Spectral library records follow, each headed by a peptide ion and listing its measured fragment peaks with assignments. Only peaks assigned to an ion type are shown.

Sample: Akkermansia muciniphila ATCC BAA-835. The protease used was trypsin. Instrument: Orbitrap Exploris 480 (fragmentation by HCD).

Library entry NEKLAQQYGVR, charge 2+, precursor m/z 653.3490
102.0552:2.5 (imm. E)
175.1190:8.4 (y1)
216.0979:13.4 (a2)
226.0821:5.3 (b2-H2O)
240.1338:7.4 (internal-EK-H2O)
244.0927:16.6 (b2)
258.1444:2.2 (internal-EK)
331.2090:7.2 (y3)
354.1765:2.7 (b3-H2O)
355.1603:10.2 (b3-NH3)
372.1877:9.3 (b3)
457.2779:2.0 (a4)
467.2611:11.0 (b4-H2O)
468.2453:7.9 (b4-NH3)
485.2718:24.9 (b4)
494.2715:9.9 (y4)
523.2962:3.8 (y9-NH3²⁺)
531.8066:46.4 (y9²⁺)
556.3102:7.9 (b5)
587.3209:4.0 (y10-H2O²⁺)
596.3279:9.0 (y10²⁺)
622.3307:15.4 (y5)
644.8388:26.4 (precursor-NH3²⁺)
684.3679:2.2 (b6)
733.3657:3.4 (y6-NH3)
750.3892:31.7 (y6)
804.3988:4.2 (y7-NH3)
821.4268:100.0 (y7)
917.4903:2.9 (y8-NH3)
934.5112:90.1 (y8)
1062.6060:23.4 (y9)
Certainty: firm, 99%

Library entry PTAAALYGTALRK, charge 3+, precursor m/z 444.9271
129.1023:21.8 (y1-H2O)
136.0757:100.0 (imm. Y)
143.0815:4.7 (internal-AA)
145.0971:6.4 (internal-TA-CO)
171.1131:13.3 (a2)
173.0920:6.6 (internal-TA)
181.0972:5.3 (b2-H2O)
199.1079:8.2 (b2)
214.1189:9.3 (internal-AAA)
244.1302:8.1 (internal-TAA)
252.1344:7.0 (b3-H2O)
270.1451:7.6 (b3)
294.6950:5.1 (y5²⁺)
314.2005:6.1 (y6-H2O²⁺)
315.1660:7.2 (internal-TAAA)
323.2090:8.5 (y6²⁺)
327.2041:6.3 (internal-AAAL)
341.1826:16.5 (b4)
384.2242:7.7 (a5)
394.2089:13.2 (b5-H2O)
395.7325:4.9 (y7-H2O²⁺)
404.7377:11.5 (y7²⁺)
412.2191:39.4 (b5)
416.2991:9.9 (y3)
461.2813:3.9 (y8²⁺)
487.3359:21.8 (y4)
496.8017:3.9 (y9²⁺)
497.3074:14.0 (a6)
507.2938:7.7 (b6-H2O)
525.3036:29.0 (b6)
567.8369:6.0 (y11²⁺)
588.3828:19.5 (y5)
618.3587:6.2 (y12²⁺)
627.3951:11.7 (y6-H2O)
645.4049:83.4 (y6)
790.4606:12.5 (y7-H2O)
808.4682:42.6 (y7)
921.5530:8.6 (y8)
992.5858:4.7 (y9)
Certainty: firm, 99%

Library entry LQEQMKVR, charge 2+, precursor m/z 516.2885
101.0711:5.3 (imm. Q)
104.0528:4.8 (imm. M)
112.0866:3.8 (imm. R-NH3)
158.0920:2.9 (y1-NH3)
175.1190:25.8 (y1)
225.1233:10.5 (b2-NH3)
242.1500:25.6 (b2)
258.1103:4.7 (internal-QE)
274.1873:16.3 (y2)
371.1924:4.4 (b3)
386.7114:7.0 (y6-H2O²⁺)
395.7163:5.6 (y6²⁺)
402.2826:9.7 (y3)
450.7394:23.7 (y7-H2O²⁺)
451.2328:39.3 (y7-NH3²⁺)
459.7449:17.7 (y7²⁺)
507.2797:3.0 (precursor-H2O²⁺)
507.7752:5.3 (precursor-NH3²⁺)
533.3254:15.0 (y4)
644.3596:3.7 (y5-NH3)
661.3817:28.6 (y5)
772.4196:4.9 (y6-H2O)
773.4030:6.4 (y6-NH3)
790.4245:100.0 (y6)
901.4580:12.4 (y7-NH3)
918.4844:14.2 (y7)
Certainty: firm, 99%

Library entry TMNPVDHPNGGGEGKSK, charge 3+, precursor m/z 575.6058
110.0714:19.3 (imm. H)
129.1022:49.2 (y1-H2O)
147.1127:15.8 (y1)
186.1236:8.0 (internal-GK)
205.1005:79.9 (a2)
233.0957:29.4 (b2)
234.1447:10.5 (y2)
449.2148:11.8 (internal-PVDH)
460.2292:8.8 (y14³⁺)
465.7343:12.7 (y10²⁺)
534.2667:12.9 (y11²⁺)
591.7797:8.4 (y12²⁺)
641.3126:9.8 (y13²⁺)
680.8332:10.8 (y14-H2O²⁺)
689.8392:100.0 (y14²⁺)
737.8604:11.2 (y15-H2O²⁺)
738.3475:23.6 (y15-NH3²⁺)
746.8609:71.7 (y15²⁺)
930.4653:51.4 (y10)
1067.5198:10.4 (y11)
1182.5487:9.3 (y12)
Certainty: firm, 99%